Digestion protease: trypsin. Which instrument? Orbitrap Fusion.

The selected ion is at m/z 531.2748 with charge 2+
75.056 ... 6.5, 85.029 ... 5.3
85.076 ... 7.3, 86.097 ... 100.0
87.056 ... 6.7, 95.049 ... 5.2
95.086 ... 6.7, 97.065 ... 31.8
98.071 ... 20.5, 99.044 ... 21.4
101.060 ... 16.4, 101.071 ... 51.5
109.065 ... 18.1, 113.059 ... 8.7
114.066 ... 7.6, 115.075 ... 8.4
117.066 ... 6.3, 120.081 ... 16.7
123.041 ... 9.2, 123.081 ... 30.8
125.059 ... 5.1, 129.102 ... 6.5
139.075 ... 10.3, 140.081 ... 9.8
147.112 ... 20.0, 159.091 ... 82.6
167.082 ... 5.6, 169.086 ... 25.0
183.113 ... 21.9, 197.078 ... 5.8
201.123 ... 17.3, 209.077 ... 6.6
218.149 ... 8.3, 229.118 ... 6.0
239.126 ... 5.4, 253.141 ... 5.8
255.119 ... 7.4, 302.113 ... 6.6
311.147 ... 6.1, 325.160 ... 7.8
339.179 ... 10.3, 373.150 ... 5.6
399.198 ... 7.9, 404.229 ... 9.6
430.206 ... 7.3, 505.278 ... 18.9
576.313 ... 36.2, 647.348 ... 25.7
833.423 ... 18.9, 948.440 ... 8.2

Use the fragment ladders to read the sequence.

Charge 2+ and m/z 531.2748 put the neutral mass of the precursor at 1060.535 Da.

y ions in order from the C-terminus, measured from water plus a proton (19.018):
y1 147.112: +128.094 = K
y2 218.149: +71.037 = A
y3 404.229: +186.080 = W
y4 505.278: +101.049 = T
y5 576.313: +71.035 = A
y6 647.348: +71.035 = A
y7 833.423: +186.075 = W
Remaining mass between the last y ion and MH+: 228.12 = possibly D + L/I, or E + V (order not shown)

The steps fix [228.12]WAATWAK, where a mass stands for residues that they leave open.

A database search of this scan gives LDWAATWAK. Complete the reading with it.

228.12 = LD (calculated 228.111)
The whole peptide comes to 1060.534 Da, against 1060.535 measured.

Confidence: 99%
Labelled peaks:
| m/z | ion |
|---|---|
| 147.112 | y1 |
| 218.149 | y2 |
| 404.229 | y3 |
| 505.278 | y4 |
| 253.141 | y4++ |
| 576.313 | y5 |
| 647.348 | y6 |
| 833.423 | y7 |
| 229.118 | b2 |
| 129.102 | y1-H2O |
| 201.123 | a2 |
| 302.113 | internal DW |
| 373.150 | internal DWA |
| 430.206 | internal WAAT |
| 86.097 | immonium L/I |
| 159.091 | immonium W |